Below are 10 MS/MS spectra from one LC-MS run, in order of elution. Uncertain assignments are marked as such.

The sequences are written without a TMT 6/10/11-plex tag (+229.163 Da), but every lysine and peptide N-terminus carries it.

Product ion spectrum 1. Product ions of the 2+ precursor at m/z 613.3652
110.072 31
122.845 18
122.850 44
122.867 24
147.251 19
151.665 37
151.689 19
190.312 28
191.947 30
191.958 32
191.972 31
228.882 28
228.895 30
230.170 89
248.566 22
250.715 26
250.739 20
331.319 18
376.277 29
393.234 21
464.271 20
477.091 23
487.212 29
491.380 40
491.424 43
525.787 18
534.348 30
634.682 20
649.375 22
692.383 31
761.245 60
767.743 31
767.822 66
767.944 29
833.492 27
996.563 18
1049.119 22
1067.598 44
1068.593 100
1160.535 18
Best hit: YAIDASK - 0.90
Molecular formula: C50[13C]8H94N10[15N]2O16 | Calculated monoisotopic mass: 1224.7120 Da | Intensity explained: 21% | Bond coverage: 5 of 6 | Observed mass: 1224.716 Da
Annotation: tag ion = 230.170 | y1 = 376.277 | b1 = 393.234 | b2 = 464.271 | y3 = 534.348 | y4 = 649.375 | b4 = 692.383 | y6 = 833.492

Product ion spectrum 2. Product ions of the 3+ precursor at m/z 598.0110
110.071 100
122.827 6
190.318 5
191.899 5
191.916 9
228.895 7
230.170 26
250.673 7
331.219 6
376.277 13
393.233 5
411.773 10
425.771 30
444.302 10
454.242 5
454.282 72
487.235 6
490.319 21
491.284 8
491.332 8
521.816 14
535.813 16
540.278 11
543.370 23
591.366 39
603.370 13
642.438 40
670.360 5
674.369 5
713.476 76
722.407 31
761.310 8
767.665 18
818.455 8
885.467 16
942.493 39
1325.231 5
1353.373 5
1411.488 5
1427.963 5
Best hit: TIVVAHGYMTNK - 0.99
Molecular formula: C75[13C]8H136N18[15N]2O21S | Calculated monoisotopic mass: 1791.0119 Da | Intensity explained: 77% | Bond coverage: 11 of 11 | Observed mass: 1791.011 Da
Annotation: immonium H = 110.071 | tag ion = 230.170 | b1 = 331.219 | y1 = 376.277 | b6++ = 425.771 | b2 = 444.302 | b7++ = 454.282 | y2 = 490.319 | b8++ = 535.813 | y7++ = 540.278 | b3 = 543.370 | y3 = 591.366 | b4 = 642.438 | b5 = 713.476 | y4 = 722.407 | y5 = 885.467 | y6 = 942.493

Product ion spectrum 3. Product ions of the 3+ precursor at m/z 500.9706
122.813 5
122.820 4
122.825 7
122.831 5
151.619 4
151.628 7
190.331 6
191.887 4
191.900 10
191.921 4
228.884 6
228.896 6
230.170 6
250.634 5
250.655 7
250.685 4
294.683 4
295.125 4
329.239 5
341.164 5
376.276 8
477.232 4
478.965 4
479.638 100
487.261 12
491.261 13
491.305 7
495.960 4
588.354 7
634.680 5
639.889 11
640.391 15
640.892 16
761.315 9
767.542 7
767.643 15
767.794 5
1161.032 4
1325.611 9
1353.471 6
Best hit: VLPAM[Oxidation]RPDK - 0.90
Molecular formula: C61[13C]8H119N15[15N]2O17S | Calculated monoisotopic mass: 1499.8900 Da | Intensity explained: 37% | Bond coverage: 4 of 8 | Protein: Uronate isomerase (uxaC, A0A7Y7QF64) | Observed mass: 1499.890 Da
Annotation: tag ion = 230.170 | y3++ = 294.683 | b1 = 329.239 | y1 = 376.276 | prec-CH4SO+++ = 479.638 | y2 = 491.305 | y3 = 588.354

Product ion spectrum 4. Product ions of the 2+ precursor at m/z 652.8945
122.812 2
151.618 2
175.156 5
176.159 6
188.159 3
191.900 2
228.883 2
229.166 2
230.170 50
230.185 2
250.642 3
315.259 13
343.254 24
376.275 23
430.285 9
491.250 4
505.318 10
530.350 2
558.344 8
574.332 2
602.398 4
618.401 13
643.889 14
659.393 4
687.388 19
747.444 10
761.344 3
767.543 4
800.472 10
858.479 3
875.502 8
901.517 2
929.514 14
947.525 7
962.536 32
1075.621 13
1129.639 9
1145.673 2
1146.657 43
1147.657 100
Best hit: LSQELEK - 0.99
Molecular formula: C52[13C]8H103N11[15N]2O18 | Calculated monoisotopic mass: 1303.7753 Da | Intensity explained: 55% | Bond coverage: 6 of 6 | Protein: Exodeoxyribonuclease 7 small subunit (xseB, A0A2A5L762) | Observed mass: 1303.774 Da
Annotation: tag ion = 230.170 | a1 = 315.259 | b1 = 343.254 | y1 = 376.275 | b2 = 430.285 | y2 = 505.318 | a3 = 530.350 | b3 = 558.344 | y3 = 618.401 | prec-H2O++ = 643.889 | a4 = 659.393 | b4 = 687.388 | y4 = 747.444 | b5 = 800.472 | y5-NH3 = 858.479 | y5 = 875.502 | a6 = 901.517 | b6 = 929.514 | y6 = 962.536

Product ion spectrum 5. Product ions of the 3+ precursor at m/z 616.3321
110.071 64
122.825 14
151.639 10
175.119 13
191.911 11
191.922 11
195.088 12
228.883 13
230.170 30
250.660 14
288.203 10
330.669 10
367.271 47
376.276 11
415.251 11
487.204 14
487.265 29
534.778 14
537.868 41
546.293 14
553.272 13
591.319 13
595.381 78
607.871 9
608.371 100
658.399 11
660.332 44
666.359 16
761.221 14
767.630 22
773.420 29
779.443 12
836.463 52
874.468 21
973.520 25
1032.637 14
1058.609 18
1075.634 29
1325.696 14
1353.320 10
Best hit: ANMNLTHGLIYSQR - 0.99
Molecular formula: C77[13C]4H132N23[15N]O23S | Calculated monoisotopic mass: 1845.9722 Da | Intensity explained: 43% | Bond coverage: 10 of 13 | Observed mass: 1845.974 Da
Annotation: immonium H = 110.071 | y1 = 175.119 | tag ion = 230.170 | b2 = 415.251 | y8++ = 487.265 | b8++ = 534.778 | b3 = 546.293 | y4 = 553.272 | b9++ = 591.319 | b4 = 660.332 | y5 = 666.359 | b5 = 773.420 | y6 = 779.443 | y7 = 836.463 | b6 = 874.468 | y8 = 973.520

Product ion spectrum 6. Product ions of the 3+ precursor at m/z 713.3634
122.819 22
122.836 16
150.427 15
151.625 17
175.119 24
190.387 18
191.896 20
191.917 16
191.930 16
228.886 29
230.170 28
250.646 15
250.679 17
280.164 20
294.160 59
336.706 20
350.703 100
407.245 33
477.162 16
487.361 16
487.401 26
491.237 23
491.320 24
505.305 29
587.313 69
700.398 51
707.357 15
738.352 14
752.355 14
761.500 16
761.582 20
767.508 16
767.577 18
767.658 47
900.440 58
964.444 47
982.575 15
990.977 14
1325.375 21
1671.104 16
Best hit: GYHLIITM[Oxidation]PETM[Oxidation]SVER - 0.90
Molecular formula: C90[13C]4H153N22[15N]O29S2 | Calculated monoisotopic mass: 2137.0751 Da | Intensity explained: 49% | Bond coverage: 6 of 15 | Observed mass: 2137.068 Da
Annotation: y1 = 175.119 | tag ion = 230.170 | b3++ = 294.160 | b4++ = 350.703 | b5++ = 407.245 | b7-H2O++ = 505.305 | b3 = 587.313 | b4 = 700.398 | prec-H2O+++ = 707.357 | y6 = 738.352 | y8-CH4SO = 900.440 | y8 = 964.444

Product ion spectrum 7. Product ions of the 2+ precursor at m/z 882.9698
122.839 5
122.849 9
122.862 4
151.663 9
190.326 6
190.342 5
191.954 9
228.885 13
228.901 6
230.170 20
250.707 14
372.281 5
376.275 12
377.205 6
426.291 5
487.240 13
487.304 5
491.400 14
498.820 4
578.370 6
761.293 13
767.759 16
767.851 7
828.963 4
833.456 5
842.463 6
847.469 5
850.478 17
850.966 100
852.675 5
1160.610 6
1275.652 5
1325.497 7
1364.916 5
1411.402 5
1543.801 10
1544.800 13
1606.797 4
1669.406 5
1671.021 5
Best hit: M[Oxidation]IYFDNSATTK - 0.90
Molecular formula: C73[13C]8H127N15[15N]2O24S | Calculated monoisotopic mass: 1763.9170 Da | Intensity explained: 41% | Bond coverage: 4 of 10 | Observed mass: 1763.925 Da
Annotation: tag ion = 230.170 | y1 = 376.275 | b1 = 377.205 | b2-CH4SO = 426.291 | y3 = 578.370 | y6-NH3 = 833.456 | y6 = 850.478 | prec-CH4SO++ = 850.966

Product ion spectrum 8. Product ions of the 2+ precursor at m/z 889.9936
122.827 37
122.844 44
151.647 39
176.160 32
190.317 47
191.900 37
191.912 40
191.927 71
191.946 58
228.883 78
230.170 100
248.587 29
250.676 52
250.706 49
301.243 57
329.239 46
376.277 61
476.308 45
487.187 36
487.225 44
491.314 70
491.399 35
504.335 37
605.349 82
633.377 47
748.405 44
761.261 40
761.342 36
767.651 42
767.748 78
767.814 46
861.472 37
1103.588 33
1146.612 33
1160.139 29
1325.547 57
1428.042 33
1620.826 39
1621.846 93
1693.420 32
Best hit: VFEAGQAVDEGAK - 0.99
Molecular formula: C73[13C]8H129N17[15N]2O25 | Calculated monoisotopic mass: 1777.9616 Da | Intensity explained: 30% | Bond coverage: 9 of 12 | Observed mass: 1777.973 Da
Annotation: tag ion = 230.170 | a1 = 301.243 | b1 = 329.239 | y1 = 376.277 | b2 = 476.308 | y3 = 504.335 | b3 = 605.349 | y4 = 633.377 | y5 = 748.405 | b6 = 861.472 | y9 = 1103.588

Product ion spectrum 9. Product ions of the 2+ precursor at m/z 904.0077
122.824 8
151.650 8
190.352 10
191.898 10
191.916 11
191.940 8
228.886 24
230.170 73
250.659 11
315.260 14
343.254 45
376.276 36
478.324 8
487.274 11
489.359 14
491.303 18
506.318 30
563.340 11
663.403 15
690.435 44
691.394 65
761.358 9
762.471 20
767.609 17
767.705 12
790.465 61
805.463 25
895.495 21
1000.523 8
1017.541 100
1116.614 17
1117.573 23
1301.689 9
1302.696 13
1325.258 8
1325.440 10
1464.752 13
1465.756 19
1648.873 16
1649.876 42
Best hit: LYGQVPDDSNIK - 0.99
Molecular formula: C75[13C]8H133N17[15N]2O25 | Calculated monoisotopic mass: 1805.9929 Da | Intensity explained: 75% | Bond coverage: 9 of 11 | Protein: WelG (welG, Q58Z41) | Observed mass: 1806.001 Da
Annotation: tag ion = 230.170 | a1 = 315.260 | b1 = 343.254 | y1 = 376.276 | a2 = 478.324 | y2 = 489.359 | b2 = 506.318 | b3 = 563.340 | a4 = 663.403 | y4 = 690.435 | b4 = 691.394 | a5 = 762.471 | b5 = 790.465 | y5 = 805.463 | prec-NH3++ = 895.495 | y7-NH3 = 1000.523 | y7 = 1017.541 | y8 = 1116.614 | b8 = 1117.573 | y10 = 1301.689 | y10 isotope = 1302.696 | y11 = 1464.752 | y11 isotope = 1465.756

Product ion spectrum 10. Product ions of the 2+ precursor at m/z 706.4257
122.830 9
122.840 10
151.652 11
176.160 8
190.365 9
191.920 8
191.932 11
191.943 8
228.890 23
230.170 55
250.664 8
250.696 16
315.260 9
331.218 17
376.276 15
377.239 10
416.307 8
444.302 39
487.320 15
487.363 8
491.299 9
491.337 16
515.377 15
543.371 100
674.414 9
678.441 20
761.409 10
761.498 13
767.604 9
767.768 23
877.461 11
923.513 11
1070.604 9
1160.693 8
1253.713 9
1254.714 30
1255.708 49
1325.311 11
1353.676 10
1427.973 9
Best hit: IGMTLYQK - 0.60; something else - 0.40
Observed mass: 1410.837 Da
Annotation: tag ion = 230.170 | a1 = 315.260 | y1 = 376.276

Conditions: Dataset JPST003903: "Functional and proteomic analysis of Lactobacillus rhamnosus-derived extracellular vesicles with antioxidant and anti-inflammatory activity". Species: Lacticaseibacillus rhamnosus. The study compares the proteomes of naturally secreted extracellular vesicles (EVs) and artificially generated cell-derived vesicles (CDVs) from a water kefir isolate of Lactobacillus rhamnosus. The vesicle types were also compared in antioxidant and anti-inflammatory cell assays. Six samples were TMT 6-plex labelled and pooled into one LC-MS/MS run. The peptides come from proteins digested with trypsin. The data were collected using HCD fragmentation.